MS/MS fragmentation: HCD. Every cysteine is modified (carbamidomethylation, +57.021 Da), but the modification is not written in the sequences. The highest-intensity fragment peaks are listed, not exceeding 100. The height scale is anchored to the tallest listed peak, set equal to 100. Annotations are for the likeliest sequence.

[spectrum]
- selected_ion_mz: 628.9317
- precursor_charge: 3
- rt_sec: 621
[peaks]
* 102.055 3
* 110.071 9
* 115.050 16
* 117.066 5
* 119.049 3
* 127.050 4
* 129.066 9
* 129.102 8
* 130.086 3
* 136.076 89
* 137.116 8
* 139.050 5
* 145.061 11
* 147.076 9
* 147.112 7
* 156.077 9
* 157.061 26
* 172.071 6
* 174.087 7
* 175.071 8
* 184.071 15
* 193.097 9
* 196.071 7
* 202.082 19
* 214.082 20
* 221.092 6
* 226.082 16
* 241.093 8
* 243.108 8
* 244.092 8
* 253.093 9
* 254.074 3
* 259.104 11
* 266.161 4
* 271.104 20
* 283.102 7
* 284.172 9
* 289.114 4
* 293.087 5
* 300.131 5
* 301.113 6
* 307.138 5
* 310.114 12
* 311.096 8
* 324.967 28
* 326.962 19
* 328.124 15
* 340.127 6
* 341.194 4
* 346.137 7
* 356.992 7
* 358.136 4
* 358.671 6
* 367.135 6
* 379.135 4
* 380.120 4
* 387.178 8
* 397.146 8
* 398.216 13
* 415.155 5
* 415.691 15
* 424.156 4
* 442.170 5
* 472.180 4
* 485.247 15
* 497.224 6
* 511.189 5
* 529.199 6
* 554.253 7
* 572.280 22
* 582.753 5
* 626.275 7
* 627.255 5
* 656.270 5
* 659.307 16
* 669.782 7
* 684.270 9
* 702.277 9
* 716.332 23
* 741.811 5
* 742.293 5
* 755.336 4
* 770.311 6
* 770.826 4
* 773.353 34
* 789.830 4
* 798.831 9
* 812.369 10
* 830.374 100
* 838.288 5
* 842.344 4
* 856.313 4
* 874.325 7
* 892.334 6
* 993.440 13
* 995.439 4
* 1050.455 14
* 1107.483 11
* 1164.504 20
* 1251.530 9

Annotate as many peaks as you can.
147.112: y1
284.172: y2
341.194: y3
398.216: y4
485.247: y5
572.280: y6
659.307: y7
716.332: y8
358.671: y8(2+)
773.353: y9
387.178: y9(2+)
830.374: y10
415.691: y10(2+)
993.440: y11
497.224: y11(2+)
1050.455: y12
1107.483: y13
554.253: y13(2+)
1164.504: y14
582.753: y14(2+)
1251.530: y15
626.275: y15(2+)
669.782: y16(2+)
741.811: y18(2+)
770.311: y19(2+)
798.831: y20(2+)
842.344: y21(2+)
115.050: b2
202.082: b3
289.114: b4
346.137: b5
892.334: b13
129.102: y1-18
130.086: y1-17
266.161: y2-18
755.336: y9-18
812.369: y10-18
789.830: y20-18(2+)
184.071: b3-18
271.104: b4-18
328.124: b5-18
442.170: b7-18
529.199: b8-18
874.325: b13-18
174.087: a3
117.066: int. GS-28
127.050: int. GS-18
145.061: int. GS
147.076: int. SS-28
157.061: int. SS-18
172.071: int. GGG
175.071: int. SS
193.097: int. GY-28
221.092: int. GY
259.104: int. SGGG
110.071: imm H
136.076: imm Y

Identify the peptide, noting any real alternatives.
GGSSGGGSSSGGGYGGGSSSGGHK
Chance of being right: 99%

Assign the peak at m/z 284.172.
The peak at m/z 284.172 belongs to y2, i.e. the last 2 residues (HK), charge 1+.